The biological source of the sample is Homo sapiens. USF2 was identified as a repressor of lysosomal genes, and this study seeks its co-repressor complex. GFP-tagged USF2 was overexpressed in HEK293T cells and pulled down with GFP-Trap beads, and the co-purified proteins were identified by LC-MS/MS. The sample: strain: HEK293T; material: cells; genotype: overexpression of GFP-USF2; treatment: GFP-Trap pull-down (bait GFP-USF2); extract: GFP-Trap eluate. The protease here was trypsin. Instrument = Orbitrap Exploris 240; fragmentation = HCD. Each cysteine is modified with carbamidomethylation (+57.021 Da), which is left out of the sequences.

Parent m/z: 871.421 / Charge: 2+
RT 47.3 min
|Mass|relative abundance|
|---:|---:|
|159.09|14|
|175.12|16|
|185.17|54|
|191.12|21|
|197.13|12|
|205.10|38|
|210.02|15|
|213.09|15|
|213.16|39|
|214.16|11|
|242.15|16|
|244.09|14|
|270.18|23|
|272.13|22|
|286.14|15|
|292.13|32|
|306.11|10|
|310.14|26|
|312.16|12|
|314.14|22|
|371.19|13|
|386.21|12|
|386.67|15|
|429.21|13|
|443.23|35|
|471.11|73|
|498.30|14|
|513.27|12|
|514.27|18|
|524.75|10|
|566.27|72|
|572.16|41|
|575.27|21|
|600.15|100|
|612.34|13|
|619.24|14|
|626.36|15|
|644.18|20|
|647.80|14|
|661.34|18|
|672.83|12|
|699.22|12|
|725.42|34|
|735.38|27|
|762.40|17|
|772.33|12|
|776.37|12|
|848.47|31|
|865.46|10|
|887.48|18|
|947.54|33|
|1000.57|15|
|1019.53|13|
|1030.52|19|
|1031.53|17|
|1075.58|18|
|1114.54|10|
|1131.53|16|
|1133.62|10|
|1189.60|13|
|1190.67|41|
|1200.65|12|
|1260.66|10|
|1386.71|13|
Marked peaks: 310.14 y3, 213.16 b2, 270.18 b3, 498.30 b5, 626.36 b6, 725.42 b7, 1030.52 b10, 292.13 y3-H2O, 1114.54 b11-NH3, 185.17 a2
Possible peptides: {"IVGLDQVTGM(ox)TETAFGS": "more likely than not, 80%", "something unlisted": "less likely, 20%"}